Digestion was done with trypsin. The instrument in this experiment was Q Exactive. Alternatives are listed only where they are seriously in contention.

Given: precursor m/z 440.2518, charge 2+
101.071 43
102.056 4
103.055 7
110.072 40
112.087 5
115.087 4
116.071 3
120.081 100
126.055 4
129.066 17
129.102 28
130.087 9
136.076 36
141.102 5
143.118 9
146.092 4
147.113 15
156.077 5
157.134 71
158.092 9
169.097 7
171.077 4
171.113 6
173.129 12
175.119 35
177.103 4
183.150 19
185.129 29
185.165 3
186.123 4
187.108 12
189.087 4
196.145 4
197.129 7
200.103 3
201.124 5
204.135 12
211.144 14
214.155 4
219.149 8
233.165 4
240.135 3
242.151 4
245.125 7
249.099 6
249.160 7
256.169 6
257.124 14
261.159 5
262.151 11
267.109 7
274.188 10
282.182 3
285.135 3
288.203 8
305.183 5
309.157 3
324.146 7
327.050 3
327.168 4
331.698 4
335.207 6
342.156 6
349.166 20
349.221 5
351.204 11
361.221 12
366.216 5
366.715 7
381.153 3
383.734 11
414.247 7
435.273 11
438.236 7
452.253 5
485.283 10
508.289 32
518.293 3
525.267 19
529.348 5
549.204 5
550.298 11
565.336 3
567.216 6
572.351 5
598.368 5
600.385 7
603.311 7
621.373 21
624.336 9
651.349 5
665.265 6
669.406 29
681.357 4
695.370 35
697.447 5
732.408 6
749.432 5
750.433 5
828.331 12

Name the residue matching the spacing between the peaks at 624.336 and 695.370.
For a gap of 71.034, the match is alanine (A), with residue mass 71.037.

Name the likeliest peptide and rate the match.
AIAVSSFGK (confidence 0.99)

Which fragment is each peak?
F immonium = 120.08, y1-H2O = 129.10, y1-NH3 = 130.09, y1 = 147.11, a2 = 157.13, b2 = 185.13, y2-H2O = 186.12, y2-NH3 = 187.11, y2 = 204.14, b3 = 256.17, y3 = 351.20, y4 = 438.24, y5 = 525.27, y6 = 624.34, y7 = 695.37